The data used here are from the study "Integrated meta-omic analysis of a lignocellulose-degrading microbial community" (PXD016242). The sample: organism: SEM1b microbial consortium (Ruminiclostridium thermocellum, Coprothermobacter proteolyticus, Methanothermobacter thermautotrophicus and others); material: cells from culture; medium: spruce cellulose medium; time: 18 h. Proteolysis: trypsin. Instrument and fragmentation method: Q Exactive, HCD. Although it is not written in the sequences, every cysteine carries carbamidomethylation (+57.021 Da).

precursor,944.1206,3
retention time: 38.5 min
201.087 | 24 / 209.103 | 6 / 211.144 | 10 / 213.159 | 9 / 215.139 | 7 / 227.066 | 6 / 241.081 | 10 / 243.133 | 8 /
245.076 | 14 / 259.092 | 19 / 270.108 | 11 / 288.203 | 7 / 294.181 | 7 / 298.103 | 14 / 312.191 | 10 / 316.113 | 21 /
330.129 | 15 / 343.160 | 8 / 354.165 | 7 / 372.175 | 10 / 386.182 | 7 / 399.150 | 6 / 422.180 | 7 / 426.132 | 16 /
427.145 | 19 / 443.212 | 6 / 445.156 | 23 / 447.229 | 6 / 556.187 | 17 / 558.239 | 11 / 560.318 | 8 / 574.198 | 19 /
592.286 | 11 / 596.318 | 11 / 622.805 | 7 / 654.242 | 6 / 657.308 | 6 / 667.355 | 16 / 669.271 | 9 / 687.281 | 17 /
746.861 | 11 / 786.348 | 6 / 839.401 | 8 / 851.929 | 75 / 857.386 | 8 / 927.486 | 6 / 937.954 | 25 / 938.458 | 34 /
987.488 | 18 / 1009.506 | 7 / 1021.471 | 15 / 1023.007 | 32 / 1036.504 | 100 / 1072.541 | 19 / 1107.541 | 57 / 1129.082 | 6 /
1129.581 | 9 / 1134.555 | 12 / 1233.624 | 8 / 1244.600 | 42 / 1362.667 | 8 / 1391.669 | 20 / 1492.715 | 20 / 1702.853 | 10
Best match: EDAEELVAVGDPITFHAPYSELANSR
ID confidence: very strong, 99%
Precursor error: -2.0 ppm
Share of listed intensity explained: 87%
Backbone bonds with an ion: 16 of 25
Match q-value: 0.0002
Precursor neutral mass: 2829.340 Da
Stretches of unproven order: E1-D2, G10-D11, P12-I13, P18-E21, A23-R26
Matched peaks: y4 = 447.229, y5 = 560.318, y9 = 1036.504, y10 = 1107.541, y11 = 1244.600, y11(2+) = 622.805, y12 = 1391.669, y13 = 1492.715, y13(2+) = 746.861, y15 = 1702.853, y15(2+) = 851.929, y17(2+) = 937.954, y18(2+) = 987.488, y19(2+) = 1023.007, y20(2+) = 1072.541, y21(2+) = 1129.082, b2 = 245.076, b3 = 316.113, b4 = 445.156, b5 = 574.198, b6 = 687.281, b7 = 786.348, b8 = 857.386, b2-18 = 227.066, b3-18 = 298.103, b4-18 = 427.145, b5-18 = 556.187, b6-18 = 669.271, AE internal = 201.087, HA internal = 209.103, PI internal = 211.144, LV internal = 213.159, IT internal = 215.139, EE-18 internal = 241.081, EL internal = 243.133, EE internal = 259.092, GDP internal = 270.108, PIT-18 internal = 294.181, PIT internal = 312.191, AEE internal = 330.129, AVGD internal = 343.160, EEL-18 internal = 354.165, EEL internal = 372.175, TFH internal = 386.182, AEEL internal = 443.212, PITFH internal = 596.318, PITFHA internal = 667.355, y17(2+) M+1 = 938.458, y21(2+) M+1 = 1129.581